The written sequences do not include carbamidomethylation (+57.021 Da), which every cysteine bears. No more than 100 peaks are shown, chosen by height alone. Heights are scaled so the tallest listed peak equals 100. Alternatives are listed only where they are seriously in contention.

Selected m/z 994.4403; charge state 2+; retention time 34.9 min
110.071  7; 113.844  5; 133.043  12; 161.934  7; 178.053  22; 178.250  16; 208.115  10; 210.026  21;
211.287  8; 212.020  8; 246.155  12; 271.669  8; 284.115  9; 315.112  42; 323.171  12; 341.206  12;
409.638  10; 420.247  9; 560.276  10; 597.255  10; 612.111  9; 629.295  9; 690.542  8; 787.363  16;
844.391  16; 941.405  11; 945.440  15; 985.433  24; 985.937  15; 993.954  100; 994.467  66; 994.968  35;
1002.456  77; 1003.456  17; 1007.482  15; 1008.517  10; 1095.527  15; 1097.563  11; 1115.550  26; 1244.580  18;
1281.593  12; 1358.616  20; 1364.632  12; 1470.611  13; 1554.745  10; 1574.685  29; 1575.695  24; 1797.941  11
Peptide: GPCVSENEIGTGGTCQWK[+8.0142]
Conf.: 99%
Mods: a heavy SILAC label on K18 | Monoisotopic mass: 1986.8655 Da | Protein match: Protein transport protein Sec23A (SEC23A, Q15436) | Precursor neutral mass: 1986.866 Da | Residues whose order the peaks leave open: G1-C3, S5-E6, G13-T14, C15-Q16, W17-K18
Peak annotations: 133.043 Imm-C(cam), 315.112 b3, 341.206 y2, 629.295 y4, 787.363 y6, 844.391 y7, 945.440 y8, 985.433 parent-H2O++, 985.937 parent-H2O++ isotope, 1002.456 y9, 1003.456 y9 isotope, 1115.550 y10, 1244.580 y11, 1358.616 y12, 1574.685 y14, 1575.695 y14 isotope

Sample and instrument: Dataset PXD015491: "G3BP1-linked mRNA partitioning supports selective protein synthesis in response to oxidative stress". This one is from Homo sapiens. The study asks how the stress granule nucleator G3BP1 partitions mRNAs and proteins under arsenite-induced oxidative stress in prostate cancer PC-3 cells. For proteomics, APEX proximity labelling compared heavy SILAC cells expressing APEX-G3BP1 with light SILAC cells expressing empty APEX vector, with or without arsenite. Biotinylated proteins were pulled down with streptavidin and the light and heavy samples were mixed per run. Cleavage enzyme: trypsin. Instrument = Orbitrap Fusion Lumos; fragmentation = HCD.